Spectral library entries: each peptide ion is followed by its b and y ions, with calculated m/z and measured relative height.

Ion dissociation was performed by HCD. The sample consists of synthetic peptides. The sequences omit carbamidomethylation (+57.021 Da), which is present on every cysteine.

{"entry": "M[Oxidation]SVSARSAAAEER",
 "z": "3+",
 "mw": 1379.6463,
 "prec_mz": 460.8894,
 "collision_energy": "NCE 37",
 "mz": [175.1190, 235.0747, 304.1616, 334.1431, 433.2041, 445.2279, 480.7465, 504.2412, 524.2625, 573.7968, 575.2784, 617.3127, 646.3155, 733.3475],
 "relInt": [577, 87, 787, 67, 179, 117, 241, 355, 999, 338, 274, 317, 102, 248],
 "annotation": ["y1", "b2", "y2", "b3", "y3", "y8^2", "y9^2", "y4", "y10^2", "y11^2", "y5", "y12^2", "y6", "y7"]}

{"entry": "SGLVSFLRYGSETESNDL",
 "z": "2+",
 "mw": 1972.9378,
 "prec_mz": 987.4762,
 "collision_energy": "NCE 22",
 "mz": [247.1288, 258.1448, 357.2133, 361.1718, 444.2453, 448.2038, 577.2464, 591.3137, 678.2941, 704.3978, 763.8779, 807.3367, 807.3939, 809.3732, 860.4988, 864.4154, 894.3687, 921.9288, 951.3901, 1023.5622, 1080.5836, 1114.4535, 1167.6157, 1270.5546, 1296.6583, 1383.6387, 1397.7059, 1526.7485, 1530.7070, 1613.7805, 1617.7391],
 "relInt": [192, 999, 439, 223, 155, 361, 193, 159, 248, 76, 118, 69, 57, 56, 822, 62, 51, 384, 116, 412, 362, 209, 178, 335, 645, 215, 326, 608, 148, 194, 451],
 "annotation": ["y2", "b3", "b4", "y3", "b5", "y4", "y5", "b6", "y6", "b7", "b14^2", "y7", "b15^2", "y14^2", "b8", "b16^2", "y8", "b17^2", "y9", "b9", "b10", "y10", "b11", "y11", "b12", "y12", "b13", "b14", "y13", "b15", "y14"]}

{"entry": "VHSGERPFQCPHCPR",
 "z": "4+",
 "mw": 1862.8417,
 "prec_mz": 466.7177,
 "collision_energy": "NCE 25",
 "mz": [237.1346, 272.1717, 324.1666, 333.6606, 333.6695, 432.2024, 452.2134, 514.2347, 519.7594, 543.2454, 569.2613, 588.9317, 599.7659, 599.7747, 666.3140, 770.8484, 814.3644, 826.3447],
 "relInt": [195, 24, 7, 38, 38, 59, 10, 60, 6, 999, 29, 182, 45, 45, 50, 17, 11, 7],
 "annotation": ["b2", "y2", "b3", "y5^2", "b6^2", "y3", "y10^3", "y12^3", "b9^2", "y13^3", "y4", "y14^3", "y9^2", "b10^2", "y5", "y12^2", "y13^2", "y6"]}

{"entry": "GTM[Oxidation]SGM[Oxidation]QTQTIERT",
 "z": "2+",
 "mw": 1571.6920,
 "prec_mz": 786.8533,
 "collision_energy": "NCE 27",
 "mz": [159.0764, 276.1666, 306.1118, 393.1439, 405.2092, 450.1653, 518.2933, 562.2742, 590.7850, 597.2007, 619.3409, 634.3010, 707.8187, 725.2593, 727.3242, 747.3995, 758.3425, 826.3069, 848.4472, 954.3655, 976.5058, 1055.4132, 1123.5413, 1168.4973, 1180.5626, 1267.5947, 1297.5399, 1414.6301],
 "relInt": [56, 524, 254, 152, 999, 88, 508, 22, 18, 109, 794, 43, 485, 101, 209, 532, 95, 82, 676, 78, 502, 52, 254, 64, 430, 662, 31, 30],
 "annotation": ["b2", "y2", "b3", "b4", "y3", "b5", "y4", "y9^2", "y10^2", "b6", "y5", "y11^2", "y12^2", "b7", "b13^2", "y6", "y13^2", "b8", "y7", "b9", "y8", "b10", "y9", "b11", "y10", "y11", "b12", "y12"]}

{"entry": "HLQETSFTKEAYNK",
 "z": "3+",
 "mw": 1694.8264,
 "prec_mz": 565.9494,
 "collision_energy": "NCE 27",
 "mz": [131.0815, 147.1128, 251.1503, 261.1557, 376.7005, 379.2088, 424.2191, 427.2243, 495.2562, 500.7585, 508.2514, 594.7984, 601.2960, 609.2991, 624.2988, 636.8146, 659.3197, 696.3311, 723.3490, 752.3937, 775.3677, 779.8910, 853.4414, 944.4472],
 "relInt": [143, 999, 729, 210, 165, 200, 148, 150, 889, 417, 290, 274, 262, 234, 591, 239, 382, 409, 608, 337, 301, 506, 253, 170],
 "annotation": ["y2^2", "y1", "b2", "y2", "y6^2", "b3", "y3", "y7^2", "y4", "y8^2", "b4", "y10^2", "b10^2", "b5", "y5", "b11^2", "y11^2", "b6", "y12^2", "y6", "b13^2", "y13^2", "y7", "b8"]}